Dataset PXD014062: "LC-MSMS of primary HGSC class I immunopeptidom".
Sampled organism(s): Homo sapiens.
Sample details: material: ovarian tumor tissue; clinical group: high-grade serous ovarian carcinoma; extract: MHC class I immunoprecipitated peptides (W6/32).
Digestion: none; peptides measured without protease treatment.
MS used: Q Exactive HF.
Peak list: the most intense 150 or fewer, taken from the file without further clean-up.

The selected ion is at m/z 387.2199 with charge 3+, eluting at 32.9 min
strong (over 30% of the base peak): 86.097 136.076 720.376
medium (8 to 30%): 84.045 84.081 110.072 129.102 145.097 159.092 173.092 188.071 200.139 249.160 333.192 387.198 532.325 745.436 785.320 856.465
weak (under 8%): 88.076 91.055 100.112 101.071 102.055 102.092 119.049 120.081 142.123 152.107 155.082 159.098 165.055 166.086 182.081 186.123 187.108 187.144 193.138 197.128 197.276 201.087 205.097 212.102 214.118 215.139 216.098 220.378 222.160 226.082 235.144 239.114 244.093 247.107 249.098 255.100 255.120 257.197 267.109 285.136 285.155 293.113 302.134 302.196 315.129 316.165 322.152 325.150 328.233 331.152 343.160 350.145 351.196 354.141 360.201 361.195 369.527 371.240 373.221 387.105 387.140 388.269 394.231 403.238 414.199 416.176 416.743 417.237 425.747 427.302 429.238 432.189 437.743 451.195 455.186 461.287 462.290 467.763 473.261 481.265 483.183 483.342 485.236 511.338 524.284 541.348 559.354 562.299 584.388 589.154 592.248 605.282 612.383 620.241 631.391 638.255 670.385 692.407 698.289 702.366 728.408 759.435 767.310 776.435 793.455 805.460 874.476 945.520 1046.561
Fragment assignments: imm(E-H2O) (84.045) | imm(K-NH3) (84.081) | imm(L/I) (86.097) | imm(E) (102.055) | imm(W) (159.092) | a2 (187.144) | b2-H2O (197.128) | y1 (205.097) | b2 (215.139) | internal-NVA (285.155) | internal-TAE (302.134) | internal-AEN (315.129) | y2-NH3 (316.165) | internal-ENV-H2O (325.150) | internal-AKK (328.233) | y2 (333.192) | internal-ENV (343.160) | y6^2+ (373.221) | internal-AENV (414.199) | internal-TAEN (416.176) | internal-VAKK (427.302) | y7^2+ (437.743) | y3 (461.287) | y3 isotope (462.290) | y8^2+ (473.261) | y4 (532.325) | y5 (631.391) | y6-NH3 (728.408) | y6 (745.436) | y7-H2O (856.465) | y7 (874.476) | y8 (945.520) | y9 (1046.561)
Peptide call: ITAENVAKKW
Estimated confidence: secure, 99%
Other contenders: none close
Molecular formula: C53H86N14O15
Precursor error: -1.6 ppm
Intensity explained: 37%
Source protein: Acetyl-CoA acetyltransferase, cytosolic (ACAT2, Q9BWD1)
Residues: 162-171
Taxon: Homo sapiens
Measured neutral mass: 1158.638 Da
Stretches of unproven order: none